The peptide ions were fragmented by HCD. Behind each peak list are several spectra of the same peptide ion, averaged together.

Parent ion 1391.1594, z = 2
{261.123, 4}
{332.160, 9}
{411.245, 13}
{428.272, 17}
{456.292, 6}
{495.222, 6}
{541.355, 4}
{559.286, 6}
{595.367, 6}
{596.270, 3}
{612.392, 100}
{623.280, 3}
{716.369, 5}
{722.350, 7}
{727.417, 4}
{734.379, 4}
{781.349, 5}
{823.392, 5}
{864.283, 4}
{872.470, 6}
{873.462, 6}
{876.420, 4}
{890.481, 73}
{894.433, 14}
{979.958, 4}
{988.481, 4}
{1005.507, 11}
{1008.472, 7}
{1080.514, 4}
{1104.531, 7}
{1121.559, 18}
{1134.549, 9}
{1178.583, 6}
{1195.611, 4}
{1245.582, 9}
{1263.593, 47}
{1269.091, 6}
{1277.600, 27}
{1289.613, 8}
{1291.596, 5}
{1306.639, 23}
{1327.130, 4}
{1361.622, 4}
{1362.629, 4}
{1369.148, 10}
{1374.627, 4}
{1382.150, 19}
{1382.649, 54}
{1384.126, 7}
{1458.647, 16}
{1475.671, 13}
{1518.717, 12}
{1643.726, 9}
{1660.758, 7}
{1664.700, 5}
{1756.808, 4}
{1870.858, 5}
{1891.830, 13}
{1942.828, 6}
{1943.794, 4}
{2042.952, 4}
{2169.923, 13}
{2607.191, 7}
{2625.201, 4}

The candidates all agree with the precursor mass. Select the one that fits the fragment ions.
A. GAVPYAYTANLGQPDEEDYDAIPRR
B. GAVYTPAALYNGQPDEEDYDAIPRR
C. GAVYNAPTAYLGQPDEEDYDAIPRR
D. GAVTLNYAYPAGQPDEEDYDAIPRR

Option A. Compare the matched b and y ions: 25 for A, 20 for B, 21 for C and 20 for D.

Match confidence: 0.99
Assigned peaks:
261.123	PY internal
332.160	PYA internal
411.245	y3-NH3
428.272	y3
495.222	PYAY internal
541.355	y4
559.286	b6
595.367	y5-NH3
596.270	PYAYT internal
612.392	y5
722.350	b7
727.417	y6
823.392	b8
872.470	y7-H2O
873.462	y7-NH3
876.420	b9-H2O
890.481	y7
894.433	b9
979.958	y17^2
988.481	y8-NH3
1005.507	y8
1008.472	b10
1104.531	b11-NH3
1121.559	b11
1134.549	y9
1178.583	b12
1245.582	y10-H2O
1263.593	y10
1277.600	y22^2
1289.613	b13-NH3
1306.639	b13
1327.130	y23^2
1382.150	precursor-H2O^2
1382.649	precursor-NH3^2
1458.647	y12-NH3
1475.671	y12
1518.717	b15
1643.726	y14-NH3
1660.758	y14
1756.808	y15-NH3
1870.858	y16-NH3
1891.830	b18
2042.952	y18-NH3
2169.923	b20
2607.191	b24